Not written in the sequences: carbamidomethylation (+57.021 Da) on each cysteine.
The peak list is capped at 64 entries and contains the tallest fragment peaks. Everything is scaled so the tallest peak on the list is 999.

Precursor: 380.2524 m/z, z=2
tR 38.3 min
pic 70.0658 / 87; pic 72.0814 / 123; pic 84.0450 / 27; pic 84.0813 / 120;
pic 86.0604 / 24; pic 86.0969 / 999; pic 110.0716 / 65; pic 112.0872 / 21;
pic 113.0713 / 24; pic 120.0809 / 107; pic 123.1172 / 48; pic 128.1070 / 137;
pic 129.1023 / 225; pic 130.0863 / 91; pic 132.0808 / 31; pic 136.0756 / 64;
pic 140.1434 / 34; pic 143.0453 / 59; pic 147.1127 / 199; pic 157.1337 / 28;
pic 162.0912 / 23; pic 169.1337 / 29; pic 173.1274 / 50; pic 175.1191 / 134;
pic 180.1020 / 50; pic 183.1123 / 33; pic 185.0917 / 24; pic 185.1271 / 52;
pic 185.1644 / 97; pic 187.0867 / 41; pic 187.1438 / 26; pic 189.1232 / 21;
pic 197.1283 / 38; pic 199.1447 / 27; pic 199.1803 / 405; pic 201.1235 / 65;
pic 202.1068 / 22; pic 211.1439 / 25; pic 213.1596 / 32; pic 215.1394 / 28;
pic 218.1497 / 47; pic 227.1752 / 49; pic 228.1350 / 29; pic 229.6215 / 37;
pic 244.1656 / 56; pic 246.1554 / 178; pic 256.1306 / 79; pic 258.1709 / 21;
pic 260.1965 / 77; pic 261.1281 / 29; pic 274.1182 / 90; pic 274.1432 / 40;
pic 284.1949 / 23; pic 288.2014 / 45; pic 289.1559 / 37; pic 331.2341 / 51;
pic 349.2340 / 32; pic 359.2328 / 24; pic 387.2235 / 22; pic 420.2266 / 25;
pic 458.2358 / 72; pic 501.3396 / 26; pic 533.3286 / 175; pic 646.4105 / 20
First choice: LITTALK, 0.65; alternatively ILTTALK, 0.30
Neutral mass: 758.490 Da
Fragment matches under the best match:
  84.0813 K-NH3 immonium
  86.0969 L/I immonium
  129.1023 y1-H2O
  130.0863 y1-NH3
  147.1127 y1
  157.1337 int. AL-CO
  185.1271 int. AL
  187.1438 int. IT-CO
  197.1283 int. IT-H2O
  199.1803 a2
  215.1394 int. IT
  227.1752 b2
  260.1965 y2
  331.2341 y3
  387.2235 int. ITTA
  533.3286 y5
  646.4105 y6

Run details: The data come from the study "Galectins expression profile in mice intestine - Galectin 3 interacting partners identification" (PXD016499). The origin of the sample is Mus musculus. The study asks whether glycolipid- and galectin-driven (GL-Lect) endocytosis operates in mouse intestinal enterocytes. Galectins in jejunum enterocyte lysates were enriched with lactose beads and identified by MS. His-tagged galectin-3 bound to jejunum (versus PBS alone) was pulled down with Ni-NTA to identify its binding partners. Recorded for this sample: strain: C57BL/6; material: jejunum enterocytes. Proteins were proteolysed with trypsin. MS/MS fragmentation: HCD.